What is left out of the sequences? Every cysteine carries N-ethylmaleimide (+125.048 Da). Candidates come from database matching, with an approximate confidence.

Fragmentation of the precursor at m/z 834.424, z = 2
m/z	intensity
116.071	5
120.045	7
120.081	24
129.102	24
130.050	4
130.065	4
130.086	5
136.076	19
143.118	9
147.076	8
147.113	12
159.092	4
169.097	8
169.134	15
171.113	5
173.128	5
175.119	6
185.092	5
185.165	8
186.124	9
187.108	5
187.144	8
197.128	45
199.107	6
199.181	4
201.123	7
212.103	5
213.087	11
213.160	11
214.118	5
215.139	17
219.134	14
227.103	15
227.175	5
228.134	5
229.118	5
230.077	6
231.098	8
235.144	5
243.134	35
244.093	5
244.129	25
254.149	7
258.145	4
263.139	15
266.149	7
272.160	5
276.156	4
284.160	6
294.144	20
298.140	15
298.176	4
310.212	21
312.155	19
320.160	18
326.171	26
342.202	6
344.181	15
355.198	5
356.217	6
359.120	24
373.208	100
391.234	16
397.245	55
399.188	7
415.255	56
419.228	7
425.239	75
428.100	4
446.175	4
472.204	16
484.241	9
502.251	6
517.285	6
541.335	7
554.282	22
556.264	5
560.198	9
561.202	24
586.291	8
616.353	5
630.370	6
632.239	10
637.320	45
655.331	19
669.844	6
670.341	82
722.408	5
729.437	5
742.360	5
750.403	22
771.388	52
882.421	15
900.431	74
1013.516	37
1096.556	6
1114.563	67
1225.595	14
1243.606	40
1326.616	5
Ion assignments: y1-H2O = 129.102; y1-NH3 = 130.086; y1 = 147.113; int(PA) = 169.097; int(TP-CO) = 171.113; int(TV-CO) = 173.128; a2 = 185.092; int(VI-CO) = 185.165; int(TI-CO) = 187.144; int(TI-H2O) = 197.128; int(TP) = 199.107; int(TV) = 201.123; b2 = 213.087; int(VI) = 213.160; int(TI) = 215.139; int(EP) = 227.103; int(ET) = 231.098; int(IE) = 243.134; y2-H2O = 258.145; y2 = 276.156; a3 = 284.160; b3-H2O = 294.144; int(PAE) = 298.140; b3 = 312.155; int(IET-H2O) = 326.171; int(VIE) = 342.202; int(IET) = 344.181; y3-H2O = 355.198; y3 = 373.208; a4 = 397.245; int(ETPA) = 399.188; b4 = 425.239; y4-H2O = 484.241; y4 = 502.251; b5 = 554.282; y5-NH3 = 556.264; b6-H2O = 637.320; b6 = 655.331; y12-H2O^2 = 669.844; y6 = 670.341; b7-H2O = 750.403; y7 = 771.388; y8-H2O = 882.421; y8 = 900.431; y9 = 1013.516; y10-H2O = 1096.556; y10 = 1114.563; y11-H2O = 1225.595; y11 = 1243.606
Candidate: [-17.0265]-QTVIETIETPAEPEK
Match probability: 0.99
PTMs: cyclisation to pyroglutamate on the N-terminus
Formula: C73H118N16O28
Calculated mass: 1666.8301 Da
Intensity explained: 69%
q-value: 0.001
Protein: Moesin/ezrin/radixin homolog 1 (frm-1, G5EEG8)
Taxon: Caenorhabditis elegans
Precursor neutral mass: 1666.833 Da
Residues the ladder does not order: Q1-T2, P10-A11

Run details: The sample was obtained from Caenorhabditis elegans. Sample conditions: material: whole worms; genotype: wild type; time: day 5 of adulthood; extract: diGly (K-ε-GG) peptide enrichment; treatment: vector RNAi (control). Digestion was done with trypsin. The measurements used Q Exactive HF as the mass spectrometer and HCD for fragmentation.